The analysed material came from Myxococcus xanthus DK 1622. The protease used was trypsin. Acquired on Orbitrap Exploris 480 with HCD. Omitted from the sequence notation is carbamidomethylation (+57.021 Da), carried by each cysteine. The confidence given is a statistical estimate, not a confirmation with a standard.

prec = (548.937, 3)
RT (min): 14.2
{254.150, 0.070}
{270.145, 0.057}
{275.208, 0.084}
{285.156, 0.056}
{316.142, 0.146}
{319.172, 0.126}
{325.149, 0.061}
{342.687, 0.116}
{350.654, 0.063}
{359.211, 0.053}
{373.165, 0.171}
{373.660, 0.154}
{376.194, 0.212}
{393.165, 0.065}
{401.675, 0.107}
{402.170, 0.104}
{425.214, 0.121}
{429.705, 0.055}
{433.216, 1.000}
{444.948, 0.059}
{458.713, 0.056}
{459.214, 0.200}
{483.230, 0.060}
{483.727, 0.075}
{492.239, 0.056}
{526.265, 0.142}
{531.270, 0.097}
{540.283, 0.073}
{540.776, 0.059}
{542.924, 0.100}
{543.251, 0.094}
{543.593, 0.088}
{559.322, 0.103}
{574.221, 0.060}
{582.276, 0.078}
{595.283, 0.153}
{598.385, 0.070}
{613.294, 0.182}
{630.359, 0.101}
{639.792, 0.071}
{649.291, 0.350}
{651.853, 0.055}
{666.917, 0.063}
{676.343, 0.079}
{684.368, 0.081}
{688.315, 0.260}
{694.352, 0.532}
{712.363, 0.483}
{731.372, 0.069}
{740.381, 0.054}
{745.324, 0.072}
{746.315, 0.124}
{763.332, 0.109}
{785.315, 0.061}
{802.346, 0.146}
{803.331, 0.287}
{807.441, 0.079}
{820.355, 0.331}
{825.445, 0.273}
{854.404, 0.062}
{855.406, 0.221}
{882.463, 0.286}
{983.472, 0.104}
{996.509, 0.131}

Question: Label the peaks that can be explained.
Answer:
mz,ion
270.145,b3-H2O
285.156,int LGN
316.142,y7-H2O²⁺
319.172,y3
325.149,y7²⁺
373.165,y8-H2O²⁺
373.660,y8-NH3²⁺
376.194,y4
401.675,y9-H2O²⁺
402.170,y9-NH3²⁺
425.214,b4
433.216,y5
458.713,y10-NH3²⁺
526.265,b5
540.283,b11-H2O²⁺
595.283,b6-H2O
613.294,b6
649.291,y7
684.368,a7
694.352,b7-H2O
712.363,b7
745.324,y8-H2O
763.332,y8
802.346,y9-H2O
803.331,y9-NH3
807.441,b8-H2O
820.355,y9
825.445,b8
882.463,b9
996.509,b10

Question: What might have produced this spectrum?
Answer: SSLHTSVLGNTDGGGSR [0.99]

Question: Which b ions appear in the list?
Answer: b4, b5, b6, b7, b8, b9 and b10.

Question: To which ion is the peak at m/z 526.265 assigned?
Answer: That's b5 at m/z 526.265, in other words the first 5 residues (SSLHT), charge 1+.